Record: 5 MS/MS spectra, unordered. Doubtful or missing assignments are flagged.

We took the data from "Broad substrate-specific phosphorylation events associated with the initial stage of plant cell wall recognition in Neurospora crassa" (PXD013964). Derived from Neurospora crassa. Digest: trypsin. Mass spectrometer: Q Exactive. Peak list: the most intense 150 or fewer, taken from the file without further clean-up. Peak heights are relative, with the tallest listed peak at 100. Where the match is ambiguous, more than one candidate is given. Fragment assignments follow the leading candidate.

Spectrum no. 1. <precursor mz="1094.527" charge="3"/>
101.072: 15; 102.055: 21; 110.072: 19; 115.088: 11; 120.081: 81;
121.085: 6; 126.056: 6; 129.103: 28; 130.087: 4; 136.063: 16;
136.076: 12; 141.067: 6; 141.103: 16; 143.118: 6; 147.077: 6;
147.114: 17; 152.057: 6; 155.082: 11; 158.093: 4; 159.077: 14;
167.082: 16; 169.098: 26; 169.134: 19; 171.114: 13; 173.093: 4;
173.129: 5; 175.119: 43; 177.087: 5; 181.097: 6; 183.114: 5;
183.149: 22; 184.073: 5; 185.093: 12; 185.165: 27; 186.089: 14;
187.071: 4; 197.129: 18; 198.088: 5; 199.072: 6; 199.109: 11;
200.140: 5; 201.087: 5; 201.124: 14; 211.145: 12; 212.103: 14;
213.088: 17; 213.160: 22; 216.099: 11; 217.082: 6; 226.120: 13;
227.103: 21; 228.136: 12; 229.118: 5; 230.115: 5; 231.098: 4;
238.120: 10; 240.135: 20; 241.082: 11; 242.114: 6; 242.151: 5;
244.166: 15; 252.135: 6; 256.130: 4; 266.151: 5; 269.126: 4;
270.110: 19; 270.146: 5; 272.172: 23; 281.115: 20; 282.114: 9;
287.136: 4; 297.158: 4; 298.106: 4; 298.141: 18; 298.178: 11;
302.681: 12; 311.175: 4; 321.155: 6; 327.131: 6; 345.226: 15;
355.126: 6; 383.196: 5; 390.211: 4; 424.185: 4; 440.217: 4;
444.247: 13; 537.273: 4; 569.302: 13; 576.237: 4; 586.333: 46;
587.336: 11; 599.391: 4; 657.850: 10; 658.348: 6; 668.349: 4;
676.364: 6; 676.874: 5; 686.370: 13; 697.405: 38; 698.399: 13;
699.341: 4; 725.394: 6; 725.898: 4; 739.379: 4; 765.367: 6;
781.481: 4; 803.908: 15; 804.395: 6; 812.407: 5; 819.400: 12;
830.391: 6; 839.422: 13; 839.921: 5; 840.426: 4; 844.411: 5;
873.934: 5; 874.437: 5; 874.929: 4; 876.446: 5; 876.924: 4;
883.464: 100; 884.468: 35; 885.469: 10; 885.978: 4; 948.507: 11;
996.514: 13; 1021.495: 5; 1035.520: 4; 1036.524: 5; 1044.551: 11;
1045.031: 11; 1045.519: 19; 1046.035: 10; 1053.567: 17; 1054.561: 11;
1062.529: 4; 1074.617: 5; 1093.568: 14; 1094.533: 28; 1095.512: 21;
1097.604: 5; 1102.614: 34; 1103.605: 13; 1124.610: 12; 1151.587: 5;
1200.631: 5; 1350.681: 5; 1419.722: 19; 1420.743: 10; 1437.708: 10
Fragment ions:
* 101.072 = Imm-Q
* 102.055 = Imm-E
* 110.072 = Imm-H
* 136.076 = Imm-Y
* 158.093 = y1-NH3
* 175.119 = y1
* 185.165 = a2
* 213.160 = b2
* 242.151 = internal AGL
* 298.141 = internal PAE
* 390.211 = y3
* 440.217 = internal EPVN
* 569.302 = y5-NH3
* 586.333 = y5
* 587.336 = y5 M+1
* 657.850 = b12++
* 658.348 = b12++ M+1
* 739.379 = b13++
* 803.908 = b14++
* 839.422 = b15++
* 839.921 = b15++ M+1
* 840.426 = b15++ M+2
* 873.934 = b16-H3PO4++
* 874.437 = b16-H3PO4++ M+1
* 883.464 = y8
* 884.468 = y8 M+1
* 885.469 = y8 M+2
* 1053.567 = y10
* 1054.561 = y10 M+1
* 1074.617 = a10
* 1094.533 = p+++
* 1102.614 = b10
* 1124.610 = y11
* 1419.722 = y14-H2O
Candidates:
* VIVANQRPSHPDYEAS(+79.97)PSEAGLPAEPVNTR: more likely than not, 80%
* VIVANQRPSHPDYEASPS(+79.97)EAGLPAEPVNTR: less likely, 10%

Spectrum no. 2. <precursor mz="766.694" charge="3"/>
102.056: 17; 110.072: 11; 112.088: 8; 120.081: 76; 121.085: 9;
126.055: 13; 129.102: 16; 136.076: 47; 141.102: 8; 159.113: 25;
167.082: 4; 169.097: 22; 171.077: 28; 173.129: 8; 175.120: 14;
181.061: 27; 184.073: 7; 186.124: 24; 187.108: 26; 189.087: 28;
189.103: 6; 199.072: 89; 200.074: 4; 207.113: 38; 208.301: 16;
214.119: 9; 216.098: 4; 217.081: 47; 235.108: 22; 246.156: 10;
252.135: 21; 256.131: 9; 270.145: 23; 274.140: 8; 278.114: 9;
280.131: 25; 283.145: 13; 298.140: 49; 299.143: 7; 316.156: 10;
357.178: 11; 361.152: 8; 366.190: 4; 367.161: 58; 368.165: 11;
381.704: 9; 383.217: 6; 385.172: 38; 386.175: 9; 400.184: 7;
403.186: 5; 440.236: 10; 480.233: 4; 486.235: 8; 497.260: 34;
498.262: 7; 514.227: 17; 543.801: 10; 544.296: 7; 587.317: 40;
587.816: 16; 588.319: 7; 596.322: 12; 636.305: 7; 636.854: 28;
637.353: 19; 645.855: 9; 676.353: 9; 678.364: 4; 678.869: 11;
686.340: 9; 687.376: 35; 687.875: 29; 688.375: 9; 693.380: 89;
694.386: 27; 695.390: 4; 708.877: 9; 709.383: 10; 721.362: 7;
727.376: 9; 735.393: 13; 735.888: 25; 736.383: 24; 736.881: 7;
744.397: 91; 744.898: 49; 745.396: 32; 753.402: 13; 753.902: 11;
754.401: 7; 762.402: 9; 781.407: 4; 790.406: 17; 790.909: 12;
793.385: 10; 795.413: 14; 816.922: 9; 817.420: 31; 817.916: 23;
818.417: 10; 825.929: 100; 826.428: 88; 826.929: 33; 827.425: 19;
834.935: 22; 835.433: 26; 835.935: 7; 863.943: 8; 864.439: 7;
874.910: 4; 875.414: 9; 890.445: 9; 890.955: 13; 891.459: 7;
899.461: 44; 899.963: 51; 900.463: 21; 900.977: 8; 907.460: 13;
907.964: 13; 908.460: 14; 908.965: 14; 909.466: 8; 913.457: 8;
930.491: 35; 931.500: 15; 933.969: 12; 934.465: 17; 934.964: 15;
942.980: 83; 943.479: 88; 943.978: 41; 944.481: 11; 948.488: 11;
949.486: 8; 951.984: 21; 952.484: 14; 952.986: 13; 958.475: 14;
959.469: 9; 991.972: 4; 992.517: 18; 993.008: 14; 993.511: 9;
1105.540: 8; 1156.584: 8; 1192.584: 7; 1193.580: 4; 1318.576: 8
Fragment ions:
* 102.056 = a1
* 110.072 = Imm-H
* 112.088 = Imm-R-NH3
* 120.081 = Imm-F
* 121.085 = Imm-F M+1
* 136.076 = Imm-Y
* 141.102 = internal PA-CO
* 159.113 = internal SV-CO
* 169.097 = internal PA
* 187.108 = internal SV
* 189.087 = a2
* 199.072 = b2-H2O
* 200.074 = b2-H2O M+1
* 207.113 = internal SF-CO
* 214.119 = internal VGG
* 216.098 = internal NT
* 217.081 = b2
* 235.108 = internal SF
* 246.156 = y2
* 256.131 = internal SVS-H2O
* 274.140 = internal SVS
* 278.114 = internal YN
* 298.140 = b3-H2O
* 299.143 = b3-H2O M+1
* 316.156 = b3
* 366.190 = y3-NH3
* 381.704 = y8-H3PO4++
* 383.217 = y3
* 385.172 = b4-H2O
* 386.175 = b4-H2O M+1
* 403.186 = b4
* 440.236 = y4
* 480.233 = y5-NH3
* 497.260 = y5
* 498.262 = y5 M+1
* 543.801 = y11-H3PO4++
* 587.317 = y12-H3PO4++
* 587.816 = y12-H3PO4++ M+1
* 588.319 = y12-H3PO4++ M+2
* 596.322 = y6
* 636.305 = y12++
* 636.854 = y13-H3PO4++
* 637.353 = y13-H3PO4++ M+1
* 676.353 = y7-NH3
* 687.376 = y14-H3PO4++
* 687.875 = y14-H3PO4++ M+1
* 688.375 = y14-H3PO4++ M+2
* 693.380 = y7
* 694.386 = y7 M+1
* 695.390 = y7 M+2
* 744.397 = y15-H3PO4++
* 744.898 = y15-H3PO4++ M+1
* 745.396 = y15-H3PO4++ M+2
* 762.402 = y8-H3PO4
* 793.385 = y15++
* 825.929 = y16-H3PO4++
* 826.428 = y16-H3PO4++ M+1
* 826.929 = y16-H3PO4++ M+2
* 827.425 = y16-H3PO4++ M+3
* 874.910 = y16++
* 899.461 = y17-H3PO4++
* 899.963 = y17-H3PO4++ M+1
* 900.463 = y17-H3PO4++ M+2
* 930.491 = y10-H3PO4
* 931.500 = y10-H3PO4 M+1
* 942.980 = y18-H3PO4++
* 943.479 = y18-H3PO4++ M+1
* 943.978 = y18-H3PO4++ M+2
* 944.481 = y18-H3PO4++ M+3
* 991.972 = y18++
* 992.517 = y19-H3PO4++
Candidates:
* ESVSFYNTVSRPAS(+79.97)PVGGHRA: almost certain, 99%

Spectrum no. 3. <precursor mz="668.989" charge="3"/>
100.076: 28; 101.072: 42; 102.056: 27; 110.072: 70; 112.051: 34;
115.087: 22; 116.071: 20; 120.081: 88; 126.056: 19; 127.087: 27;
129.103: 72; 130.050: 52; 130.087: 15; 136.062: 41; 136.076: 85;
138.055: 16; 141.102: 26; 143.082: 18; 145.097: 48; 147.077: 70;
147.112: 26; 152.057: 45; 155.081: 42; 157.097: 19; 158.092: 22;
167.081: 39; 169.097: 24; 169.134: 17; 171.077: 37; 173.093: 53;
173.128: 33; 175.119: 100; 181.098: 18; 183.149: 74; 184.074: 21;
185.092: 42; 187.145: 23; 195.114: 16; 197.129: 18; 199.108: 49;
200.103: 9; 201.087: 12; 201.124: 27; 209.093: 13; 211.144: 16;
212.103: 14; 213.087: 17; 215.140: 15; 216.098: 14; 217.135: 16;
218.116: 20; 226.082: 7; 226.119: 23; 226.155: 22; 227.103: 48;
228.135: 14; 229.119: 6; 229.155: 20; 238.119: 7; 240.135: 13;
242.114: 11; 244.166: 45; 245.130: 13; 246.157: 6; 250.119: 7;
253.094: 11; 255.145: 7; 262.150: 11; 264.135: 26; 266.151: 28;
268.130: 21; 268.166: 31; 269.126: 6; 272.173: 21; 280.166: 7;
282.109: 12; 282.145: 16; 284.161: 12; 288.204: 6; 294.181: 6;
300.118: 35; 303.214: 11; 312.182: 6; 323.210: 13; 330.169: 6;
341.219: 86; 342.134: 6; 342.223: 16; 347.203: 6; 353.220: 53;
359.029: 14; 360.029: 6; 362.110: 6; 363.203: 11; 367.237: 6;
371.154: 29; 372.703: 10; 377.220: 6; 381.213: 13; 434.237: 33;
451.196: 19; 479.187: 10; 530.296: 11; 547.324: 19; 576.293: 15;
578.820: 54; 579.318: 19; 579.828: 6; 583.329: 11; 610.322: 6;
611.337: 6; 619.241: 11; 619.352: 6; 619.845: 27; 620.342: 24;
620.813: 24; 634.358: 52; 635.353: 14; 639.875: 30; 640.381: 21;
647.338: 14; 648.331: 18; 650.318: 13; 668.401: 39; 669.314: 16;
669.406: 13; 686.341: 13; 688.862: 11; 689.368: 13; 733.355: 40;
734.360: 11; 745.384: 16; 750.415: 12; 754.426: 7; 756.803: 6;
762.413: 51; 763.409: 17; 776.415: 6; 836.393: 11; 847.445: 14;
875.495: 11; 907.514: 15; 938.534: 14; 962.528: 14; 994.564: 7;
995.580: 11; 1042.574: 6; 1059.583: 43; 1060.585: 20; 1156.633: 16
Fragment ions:
* 101.072 = Imm-Q
* 158.092 = y1-NH3
* 171.077 = b2-H3PO4
* 175.119 = y1
* 246.157 = y2
* 268.130 = b3-H3PO4
* 347.203 = y3
* 372.703 = y7-H2O++
* 381.213 = b4-H3PO4
* 434.237 = y4
* 451.196 = a4
* 479.187 = b4
* 530.296 = y10++
* 547.324 = y5
* 578.820 = y11++
* 579.318 = y11++ M+1
* 634.358 = y6
* 745.384 = y7-NH3
* 762.413 = y7
* 875.495 = y8
* 962.528 = y9
* 1059.583 = y10
* 1060.585 = y10 M+1
* 1156.633 = y11
Candidates:
* ST(+79.97)PIPSDAPPSIQSLSTAR: more likely than not, 70%
* S(+79.97)TPIPSDAPPSIQSLSTAR: less likely, 15%

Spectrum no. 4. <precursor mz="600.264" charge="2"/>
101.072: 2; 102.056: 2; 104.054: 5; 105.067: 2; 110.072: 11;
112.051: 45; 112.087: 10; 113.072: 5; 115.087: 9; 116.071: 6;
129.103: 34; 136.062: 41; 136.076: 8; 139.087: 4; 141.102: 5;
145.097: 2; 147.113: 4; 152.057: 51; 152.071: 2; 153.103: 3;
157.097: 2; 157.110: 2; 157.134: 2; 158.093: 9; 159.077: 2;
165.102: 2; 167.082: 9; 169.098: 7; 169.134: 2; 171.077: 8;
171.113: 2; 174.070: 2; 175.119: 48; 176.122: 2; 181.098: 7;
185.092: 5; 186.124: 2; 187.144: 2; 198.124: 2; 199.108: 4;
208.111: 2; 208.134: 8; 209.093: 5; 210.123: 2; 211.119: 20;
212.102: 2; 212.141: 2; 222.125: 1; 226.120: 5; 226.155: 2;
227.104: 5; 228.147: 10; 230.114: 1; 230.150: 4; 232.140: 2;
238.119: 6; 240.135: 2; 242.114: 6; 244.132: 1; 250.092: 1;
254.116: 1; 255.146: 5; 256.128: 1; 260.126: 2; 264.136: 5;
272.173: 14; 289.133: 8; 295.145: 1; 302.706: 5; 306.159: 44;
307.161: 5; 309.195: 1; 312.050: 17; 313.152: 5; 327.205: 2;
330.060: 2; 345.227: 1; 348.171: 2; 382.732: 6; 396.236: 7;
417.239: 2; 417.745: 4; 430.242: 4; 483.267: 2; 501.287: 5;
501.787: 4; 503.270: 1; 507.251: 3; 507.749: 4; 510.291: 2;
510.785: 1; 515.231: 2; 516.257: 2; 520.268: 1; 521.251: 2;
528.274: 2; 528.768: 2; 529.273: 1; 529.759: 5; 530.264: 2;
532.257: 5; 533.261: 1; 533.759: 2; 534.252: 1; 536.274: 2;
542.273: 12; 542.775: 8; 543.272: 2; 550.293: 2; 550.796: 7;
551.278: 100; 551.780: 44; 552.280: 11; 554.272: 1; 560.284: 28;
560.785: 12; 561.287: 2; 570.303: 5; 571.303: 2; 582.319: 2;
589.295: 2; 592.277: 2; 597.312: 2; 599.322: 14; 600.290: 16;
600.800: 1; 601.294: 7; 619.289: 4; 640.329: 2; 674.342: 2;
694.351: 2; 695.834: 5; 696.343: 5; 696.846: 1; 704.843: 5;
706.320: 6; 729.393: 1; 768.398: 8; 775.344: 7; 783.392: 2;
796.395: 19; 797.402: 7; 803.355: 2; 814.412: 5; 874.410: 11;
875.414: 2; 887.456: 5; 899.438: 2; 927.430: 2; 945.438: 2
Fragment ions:
* 102.056 = Imm-E
* 104.054 = Imm-M
* 112.087 = Imm-R-NH3
* 157.110 = y1-H2O
* 158.093 = y1-NH3
* 175.119 = y1
* 176.122 = y1 M+1
* 211.119 = b2-NH3
* 228.147 = b2
* 289.133 = y2-NH3
* 306.159 = y2
* 307.161 = y2 M+1
* 396.236 = b4-H3PO4
* 483.267 = b5-H3PO4
* 515.231 = y4-NH3
* 532.257 = y4
* 533.261 = y4 M+1
* 551.278 = p-H3PO4++
* 551.780 = p-H3PO4++ M+1
* 552.280 = p-H3PO4++ M+2
* 570.303 = b6-H3PO4
* 571.303 = b6-H3PO4 M+1
* 619.289 = y5
* 706.320 = y6
* 775.344 = y7-H3PO4
* 796.395 = b8-H3PO4
* 797.402 = b8-H3PO4 M+1
* 874.410 = y8-H3PO4
* 875.414 = y8-H3PO4 M+1
* 927.430 = b9-H3PO4
Candidates:
* ARVS(+79.97)SSPEMR: highly likely, 95%
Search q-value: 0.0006

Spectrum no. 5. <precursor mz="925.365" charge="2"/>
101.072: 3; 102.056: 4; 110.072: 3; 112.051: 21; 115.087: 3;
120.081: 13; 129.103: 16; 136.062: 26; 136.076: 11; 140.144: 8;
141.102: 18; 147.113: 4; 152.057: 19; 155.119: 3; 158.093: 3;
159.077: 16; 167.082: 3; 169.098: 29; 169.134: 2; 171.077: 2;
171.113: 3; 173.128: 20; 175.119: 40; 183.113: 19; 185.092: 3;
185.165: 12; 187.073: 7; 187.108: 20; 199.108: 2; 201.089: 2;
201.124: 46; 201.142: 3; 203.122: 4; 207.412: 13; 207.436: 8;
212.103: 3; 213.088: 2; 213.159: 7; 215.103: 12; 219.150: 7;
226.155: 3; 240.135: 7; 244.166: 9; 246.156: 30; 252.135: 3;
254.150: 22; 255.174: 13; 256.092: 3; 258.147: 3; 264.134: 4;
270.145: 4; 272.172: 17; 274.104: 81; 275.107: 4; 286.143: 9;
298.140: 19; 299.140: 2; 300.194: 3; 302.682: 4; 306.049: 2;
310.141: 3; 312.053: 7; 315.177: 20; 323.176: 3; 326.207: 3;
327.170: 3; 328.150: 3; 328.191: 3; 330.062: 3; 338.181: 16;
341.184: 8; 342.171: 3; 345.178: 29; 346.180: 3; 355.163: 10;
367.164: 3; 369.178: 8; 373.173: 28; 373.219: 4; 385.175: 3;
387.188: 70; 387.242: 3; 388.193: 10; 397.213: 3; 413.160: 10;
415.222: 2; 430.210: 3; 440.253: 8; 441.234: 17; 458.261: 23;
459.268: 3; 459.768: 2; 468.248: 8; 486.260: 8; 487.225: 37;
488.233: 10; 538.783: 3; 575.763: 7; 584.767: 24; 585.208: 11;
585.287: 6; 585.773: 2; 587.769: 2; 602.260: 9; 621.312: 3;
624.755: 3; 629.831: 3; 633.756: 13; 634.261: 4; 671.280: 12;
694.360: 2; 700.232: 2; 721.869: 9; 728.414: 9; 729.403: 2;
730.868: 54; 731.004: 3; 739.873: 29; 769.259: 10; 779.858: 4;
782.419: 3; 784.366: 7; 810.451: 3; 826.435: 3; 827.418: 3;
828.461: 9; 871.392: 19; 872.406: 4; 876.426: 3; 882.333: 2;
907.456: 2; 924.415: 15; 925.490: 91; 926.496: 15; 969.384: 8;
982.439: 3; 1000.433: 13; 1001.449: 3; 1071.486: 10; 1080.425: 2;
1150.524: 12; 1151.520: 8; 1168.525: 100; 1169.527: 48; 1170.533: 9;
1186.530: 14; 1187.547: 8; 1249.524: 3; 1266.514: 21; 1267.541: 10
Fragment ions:
* 102.056 = Imm-E
* 158.093 = y1-NH3
* 173.128 = a2
* 175.119 = y1
* 183.113 = b2-H2O
* 201.124 = b2
* 244.166 = a3
* 246.156 = y2
* 254.150 = b3-H2O
* 256.092 = internal SAD-H2O
* 274.104 = internal SAD
* 275.107 = internal SAD M+1
* 286.143 = internal ADV
* 298.140 = internal PAE
* 299.140 = internal PAE M+1
* 315.177 = y3-H3PO4
* 369.178 = b4-H2O
* 373.173 = internal SADV
* 387.188 = b4
* 388.193 = b4 M+1
* 397.213 = internal VPAE
* 413.160 = y3
* 430.210 = y4-H3PO4
* 458.261 = a5
* 459.268 = a5 M+1
* 468.248 = b5-H2O
* 486.260 = b5
* 487.225 = y5-H3PO4
* 488.233 = y5-H3PO4 M+1
* 585.208 = y5
* 602.260 = y6-H3PO4
* 633.756 = y12-H3PO4++
* 634.261 = y12-H3PO4++ M+1
* 700.232 = y6
* 769.259 = y7-H2O
* 882.333 = y8-H2O
* 969.384 = y9-H3PO4
* 1150.524 = b11
* 1151.520 = b11 M+1
* 1266.514 = y12-H3PO4
Candidates:
* LSADVPAES(+79.97)LSDGDS(+79.97)AR: more likely than not, 75%
* LSADVPAESLS(+79.97)DGDS(+79.97)AR: less likely, 20%